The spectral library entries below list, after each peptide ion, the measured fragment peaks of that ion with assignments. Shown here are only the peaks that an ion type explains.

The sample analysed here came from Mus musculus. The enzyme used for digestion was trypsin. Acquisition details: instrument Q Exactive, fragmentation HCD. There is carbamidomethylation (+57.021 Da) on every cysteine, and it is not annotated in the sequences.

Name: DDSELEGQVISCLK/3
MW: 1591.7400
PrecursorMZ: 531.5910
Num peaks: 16
129.103 116 y1-H2O
130.086 85 y1-NH3
133.044 51 imm C(cam)
147.113 156 y1
203.066 137 a2
231.062 247 b2
260.198 69 y2
300.083 89 b3-H2O
330.170 79 int(SEL)
361.153 85 int(ISC)
420.225 76 y3
429.126 282 b4-H2O
507.261 999 y4
620.346 798 y5
719.410 509 y6
904.490 117 y8
Match confidence: 0.99